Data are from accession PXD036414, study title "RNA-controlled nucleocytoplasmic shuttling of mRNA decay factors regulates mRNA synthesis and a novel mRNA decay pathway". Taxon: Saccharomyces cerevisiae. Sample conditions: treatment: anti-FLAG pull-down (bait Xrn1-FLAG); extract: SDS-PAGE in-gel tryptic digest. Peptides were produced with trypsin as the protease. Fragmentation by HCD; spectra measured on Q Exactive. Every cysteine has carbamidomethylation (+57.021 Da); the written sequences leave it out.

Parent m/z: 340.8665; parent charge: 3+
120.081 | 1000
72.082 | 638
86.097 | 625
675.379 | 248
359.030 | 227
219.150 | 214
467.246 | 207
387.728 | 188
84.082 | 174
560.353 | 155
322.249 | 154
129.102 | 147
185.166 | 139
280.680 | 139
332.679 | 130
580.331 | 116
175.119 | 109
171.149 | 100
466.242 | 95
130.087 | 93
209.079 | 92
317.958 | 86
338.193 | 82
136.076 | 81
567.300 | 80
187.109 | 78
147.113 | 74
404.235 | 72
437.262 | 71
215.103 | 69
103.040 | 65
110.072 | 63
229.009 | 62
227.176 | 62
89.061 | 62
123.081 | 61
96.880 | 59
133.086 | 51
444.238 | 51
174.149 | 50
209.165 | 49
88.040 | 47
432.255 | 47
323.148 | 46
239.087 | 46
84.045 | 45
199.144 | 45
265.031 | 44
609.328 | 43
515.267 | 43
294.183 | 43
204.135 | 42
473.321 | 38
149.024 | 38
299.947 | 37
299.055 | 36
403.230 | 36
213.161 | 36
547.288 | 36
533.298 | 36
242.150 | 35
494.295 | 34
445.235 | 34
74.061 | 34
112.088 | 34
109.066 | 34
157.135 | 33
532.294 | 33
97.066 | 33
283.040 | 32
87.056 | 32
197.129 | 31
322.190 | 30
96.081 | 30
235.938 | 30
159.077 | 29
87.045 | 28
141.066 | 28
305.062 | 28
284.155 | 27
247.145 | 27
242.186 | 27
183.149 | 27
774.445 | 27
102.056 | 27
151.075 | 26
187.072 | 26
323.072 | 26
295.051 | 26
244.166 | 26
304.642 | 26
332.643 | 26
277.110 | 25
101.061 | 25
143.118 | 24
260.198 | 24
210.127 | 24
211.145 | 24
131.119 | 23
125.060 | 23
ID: FVVDSGLRK, probability 0.98
Calculated mass: 1019.5764 Da; Mass error: +1.3 ppm; Bonds covered: 6 of 8; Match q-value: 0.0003; Protein: Probable ATP-dependent RNA helicase DHR2 (DHR2, P36009); Observed mass: 1019.578 Da
Peak annotations:
mz,ion
147.113,y1
74.061,y1^2
473.321,y4
560.353,y5
280.680,y5^2
675.379,y6
338.193,y6^2
774.445,y7
387.728,y7^2
437.262,y8^2
247.145,b2
129.102,y1-18
130.087,y1-17
219.150,a2
171.149,int. VV-28
187.109,int. VD-28
199.144,int. VV
215.103,int. VD
72.082,immonium V
84.082,immonium K-17
86.097,immonium L/I
88.040,immonium D
112.088,immonium R-17
120.081,immonium F